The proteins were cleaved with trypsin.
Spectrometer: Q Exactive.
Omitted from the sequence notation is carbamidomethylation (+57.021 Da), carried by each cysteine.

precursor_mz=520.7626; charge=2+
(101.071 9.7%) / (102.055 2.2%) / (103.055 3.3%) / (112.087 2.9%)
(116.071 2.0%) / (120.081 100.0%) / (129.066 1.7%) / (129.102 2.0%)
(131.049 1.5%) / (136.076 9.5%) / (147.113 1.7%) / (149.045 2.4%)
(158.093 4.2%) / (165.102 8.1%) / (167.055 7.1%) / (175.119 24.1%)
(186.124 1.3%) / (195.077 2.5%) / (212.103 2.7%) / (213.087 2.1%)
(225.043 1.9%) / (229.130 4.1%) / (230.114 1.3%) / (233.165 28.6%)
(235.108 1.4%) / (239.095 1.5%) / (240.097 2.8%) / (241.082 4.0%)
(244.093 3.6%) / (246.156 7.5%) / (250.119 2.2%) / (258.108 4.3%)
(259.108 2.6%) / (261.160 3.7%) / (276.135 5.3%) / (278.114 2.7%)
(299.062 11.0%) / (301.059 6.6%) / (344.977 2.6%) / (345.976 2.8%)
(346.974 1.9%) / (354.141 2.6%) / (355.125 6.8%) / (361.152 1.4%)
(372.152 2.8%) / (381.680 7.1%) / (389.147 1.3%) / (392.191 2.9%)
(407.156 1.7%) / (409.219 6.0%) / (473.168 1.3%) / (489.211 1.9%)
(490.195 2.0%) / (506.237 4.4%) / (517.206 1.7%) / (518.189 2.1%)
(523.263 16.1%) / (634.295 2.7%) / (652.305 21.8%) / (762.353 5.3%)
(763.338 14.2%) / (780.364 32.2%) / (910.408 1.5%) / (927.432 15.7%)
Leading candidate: IFQENYAR
Conf.: 0.99
Molecular formula: C47H69N13O14
Error: +1.9 ppm
Intensity explained: 80%
Backbone bonds with an ion: 7 of 7
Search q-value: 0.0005
Measured neutral mass: 1039.511 Da
Fragment ions: 120.081 is F immonium, 780.364 is y6, 233.165 is a2, 175.119 is y1, 652.305 is y5, 523.263 is y4, 927.432 is y7, 763.338 is y6-17, 101.071 is Q immonium, 136.076 is Y immonium, 246.156 is y2, 381.680 is y6-18(2+), 409.219 is y3, 276.135 is internal FQ, 762.353 is y6-18, 506.237 is y4-17, 258.108 is internal QE, 158.093 is y1-17, 229.130 is y2-17, 261.160 is b2, 244.093 is internal EN, 392.191 is y3-17, 112.087 is R-17 immonium, 372.152 is internal QEN, 240.097 is internal QE-18, 634.295 is y5-18, 278.114 is internal NY, 354.141 is internal QEN-18, 250.119 is internal NY-28, 102.055 is E immonium, 407.156 is internal ENY, 910.408 is y7-17, 235.108 is internal YA, 389.147 is internal ENY-18, 230.114 is internal QE-28